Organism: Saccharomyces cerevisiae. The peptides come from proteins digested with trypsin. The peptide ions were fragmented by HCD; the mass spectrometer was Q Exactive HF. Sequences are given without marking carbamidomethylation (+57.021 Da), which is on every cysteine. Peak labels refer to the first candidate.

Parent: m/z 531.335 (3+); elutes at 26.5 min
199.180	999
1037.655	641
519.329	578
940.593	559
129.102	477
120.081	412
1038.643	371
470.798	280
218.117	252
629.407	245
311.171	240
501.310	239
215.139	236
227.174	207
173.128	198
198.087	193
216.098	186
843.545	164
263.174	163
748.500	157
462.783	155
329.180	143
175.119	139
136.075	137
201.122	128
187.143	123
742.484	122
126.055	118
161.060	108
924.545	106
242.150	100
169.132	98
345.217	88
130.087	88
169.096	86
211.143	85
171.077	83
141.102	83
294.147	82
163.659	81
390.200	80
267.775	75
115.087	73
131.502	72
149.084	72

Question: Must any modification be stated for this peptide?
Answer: No modification to report.

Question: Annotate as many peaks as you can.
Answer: 173.128 [internal SL-CO], 187.143 [internal TL-CO], 198.087 [internal QS-H2O], 199.180 [a2], 201.122 [internal SL], 211.143 [internal LP], 215.139 [internal TL], 216.098 [internal QS], 227.174 [b2], 242.150 [internal IQ], 311.171 [internal IQS-H2O], 329.180 [internal IQS], 470.798 [y8²⁺], 501.310 [y4], 519.329 [y9²⁺], 629.407 [y5], 742.484 [y6], 843.545 [y7], 940.593 [y8], 1037.655 [y9]

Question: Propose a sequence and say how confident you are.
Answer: LIQSLPPTLKVNRL
Estimated probability: 0.99

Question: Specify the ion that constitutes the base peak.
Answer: That's a2 at m/z 199.180, in other words the first 2 residues (LI), charge 1+, minus CO.

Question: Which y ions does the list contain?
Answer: y4, y5, y6, y7, y8 and y9.